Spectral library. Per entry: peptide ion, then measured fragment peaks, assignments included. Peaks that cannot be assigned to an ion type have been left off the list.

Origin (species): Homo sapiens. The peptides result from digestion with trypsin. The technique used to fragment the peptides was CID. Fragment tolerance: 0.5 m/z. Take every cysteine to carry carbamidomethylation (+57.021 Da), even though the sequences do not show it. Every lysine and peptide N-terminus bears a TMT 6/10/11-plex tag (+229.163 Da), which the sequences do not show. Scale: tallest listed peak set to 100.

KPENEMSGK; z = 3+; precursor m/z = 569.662
m/z:294.2, abundance:21, annotation:b1^2
m/z:376.3, abundance:38, annotation:y1
m/z:377.1, abundance:10, annotation:y1 M+1
m/z:407.4, abundance:42, annotation:b3^2
m/z:433.3, abundance:32, annotation:y2
m/z:520.1, abundance:69, annotation:y3 or b5-18^2
m/z:528.9, abundance:100, annotation:b5^2
m/z:551.8, abundance:14, annotation:y8-18^2
m/z:560.9, abundance:89, annotation:y8^2
m/z:563.8, abundance:31, annotation:precursor-18^3
m/z:587.5, abundance:44, annotation:b1
m/z:594.3, abundance:27, annotation:b6^2
m/z:637.7, abundance:13, annotation:b7^2
m/z:651.2, abundance:45, annotation:y4
m/z:652.3, abundance:11, annotation:y4 M+1
m/z:780.4, abundance:11, annotation:y5
m/z:894.4, abundance:22, annotation:y6
m/z:1120.5, abundance:22, annotation:y8
m/z:1121.4, abundance:16, annotation:y8 M+1
Estimated confidence: 99%

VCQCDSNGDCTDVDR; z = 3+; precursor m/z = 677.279
m/z:290.0, abundance:45, annotation:y2
m/z:301.1, abundance:13, annotation:a1
m/z:329.3, abundance:40, annotation:b1
m/z:389.2, abundance:30, annotation:y3
m/z:489.1, abundance:24, annotation:b2
m/z:490.2, abundance:46, annotation:b6^2
m/z:504.2, abundance:38, annotation:y4
m/z:505.2, abundance:10, annotation:y4 M+1
m/z:569.8, abundance:15, annotation:y10^2
m/z:575.9, abundance:50, annotation:b8^2
m/z:605.2, abundance:44, annotation:y5
m/z:617.3, abundance:47, annotation:b3
m/z:618.2, abundance:13, annotation:b3 M+1
m/z:633.3, abundance:39, annotation:b9^2
m/z:671.4, abundance:100, annotation:precursor-18^3
m/z:765.2, abundance:51, annotation:y6
m/z:777.2, abundance:22, annotation:b4
m/z:870.8, abundance:24, annotation:b13^2
m/z:880.2, abundance:22, annotation:y7
m/z:892.3, abundance:34, annotation:b5
m/z:937.2, abundance:36, annotation:y8
m/z:938.3, abundance:16, annotation:y8 M+1
Estimated confidence: 99%

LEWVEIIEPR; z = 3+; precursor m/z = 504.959
m/z:272.1, abundance:36, annotation:y2
m/z:314.2, abundance:17, annotation:y5^2
m/z:401.4, abundance:69, annotation:y3
m/z:428.3, abundance:7, annotation:y7^2
m/z:443.7, abundance:49, annotation:b5^2
m/z:514.2, abundance:100, annotation:y4
m/z:515.3, abundance:20, annotation:y4 M+1
m/z:556.9, abundance:41, annotation:b7^2
m/z:621.3, abundance:13, annotation:b8^2
m/z:627.2, abundance:32, annotation:y5
m/z:628.2, abundance:10, annotation:y5 M+1
m/z:658.2, abundance:21, annotation:b3
m/z:659.3, abundance:7, annotation:b3 M+1
m/z:756.2, abundance:37, annotation:y6
m/z:886.4, abundance:80, annotation:b5
m/z:887.6, abundance:9, annotation:b5 M+1
m/z:999.5, abundance:10, annotation:b6
Estimated confidence: 99%

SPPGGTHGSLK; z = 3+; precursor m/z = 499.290
m/z:317.2, abundance:8, annotation:b1
m/z:385.9, abundance:44, annotation:y5^2
m/z:423.3, abundance:19, annotation:b7-18^2
m/z:432.4, abundance:51, annotation:b7^2
m/z:436.3, abundance:4, annotation:y6^2
m/z:460.8, abundance:41, annotation:b8^2
m/z:489.3, abundance:27, annotation:y2
m/z:504.6, abundance:9, annotation:b9^2
m/z:552.0, abundance:13, annotation:b10-18^2
m/z:568.2, abundance:5, annotation:b4
m/z:576.3, abundance:35, annotation:y3
m/z:577.3, abundance:9, annotation:y3 M+1
m/z:590.4, abundance:22, annotation:y10^2
m/z:615.3, abundance:7, annotation:y4-18
m/z:625.5, abundance:14, annotation:b5
m/z:633.3, abundance:100, annotation:y4
m/z:634.3, abundance:21, annotation:y4 M+1
m/z:708.2, abundance:15, annotation:b6-18
m/z:709.3, abundance:4, annotation:b6-18 M+1
m/z:726.2, abundance:53, annotation:b6
m/z:727.4, abundance:13, annotation:b6 M+1
Estimated confidence: 99%

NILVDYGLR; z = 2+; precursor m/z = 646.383
m/z:457.3, abundance:7, annotation:b2
m/z:490.3, abundance:6, annotation:y4-18
m/z:508.2, abundance:100, annotation:y4
m/z:509.3, abundance:10, annotation:y4 M+1
m/z:570.2, abundance:9, annotation:b3
m/z:623.2, abundance:7, annotation:y5
m/z:637.4, abundance:42, annotation:precursor-18^2
m/z:669.4, abundance:8, annotation:b4
m/z:784.3, abundance:85, annotation:b5
m/z:785.4, abundance:15, annotation:b5 M+1
m/z:835.3, abundance:6, annotation:y7
m/z:1117.6, abundance:7, annotation:b8
Estimated confidence: 98%

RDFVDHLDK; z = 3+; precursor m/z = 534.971
m/z:251.2, abundance:3, annotation:b2^2
m/z:376.3, abundance:13, annotation:y1
m/z:377.2, abundance:2, annotation:y1 M+1
m/z:431.8, abundance:100, annotation:b5^2
m/z:478.2, abundance:5, annotation:y6^2
m/z:491.5, abundance:20, annotation:b6-18^2 or b6-17^2
m/z:500.5, abundance:13, annotation:b6^2
m/z:529.1, abundance:17, annotation:precursor-18^3
m/z:551.9, abundance:3, annotation:y7^2
m/z:556.9, abundance:5, annotation:b7^2
m/z:604.3, abundance:8, annotation:y3
m/z:605.5, abundance:3, annotation:y3 M+1
m/z:614.4, abundance:8, annotation:b8^2
m/z:741.3, abundance:36, annotation:y4
m/z:742.4, abundance:8, annotation:y4 M+1
m/z:747.3, abundance:1, annotation:b4
m/z:862.3, abundance:3, annotation:b5
Estimated confidence: 99%